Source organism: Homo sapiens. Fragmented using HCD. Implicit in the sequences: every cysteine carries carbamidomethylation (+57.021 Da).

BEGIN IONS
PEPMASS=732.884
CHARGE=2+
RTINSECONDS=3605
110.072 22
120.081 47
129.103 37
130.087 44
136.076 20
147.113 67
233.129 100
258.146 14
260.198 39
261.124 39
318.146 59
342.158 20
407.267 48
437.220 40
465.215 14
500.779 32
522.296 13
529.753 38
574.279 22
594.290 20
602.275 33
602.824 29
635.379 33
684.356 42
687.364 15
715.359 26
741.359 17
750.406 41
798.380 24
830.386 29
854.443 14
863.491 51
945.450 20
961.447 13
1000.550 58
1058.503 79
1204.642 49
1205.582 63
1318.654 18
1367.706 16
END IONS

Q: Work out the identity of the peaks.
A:
147.11 y1 +K
260.20 y2 +L
407.27 y3 +F
522.30 y4 +D
635.38 y5 +L
750.41 y6 +D
863.49 y7 +L
1000.55 y8 +H
500.78 y8^2+
1204.64 y10 +GF
602.82 y10^2+
1367.71 y11 +Y
684.36 y11^2+
261.12 b2 +PY
318.15 b3 +G
465.22 b4 +F
602.28 b5 +H
715.36 b6 +L
830.39 b7 +D
1058.50 b9 +LD
529.75 b9^2+
1318.65 b11 +FL
129.10 y1-H2O
130.09 y1-NH3
233.13 a2
437.22 a4
574.28 a5
687.36 a6
342.16 int. GFH
110.07 imm(H)
120.08 imm(F)
136.08 imm(Y)

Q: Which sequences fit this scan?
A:
1. PYGFHLDLDFLK (very strong, 99%)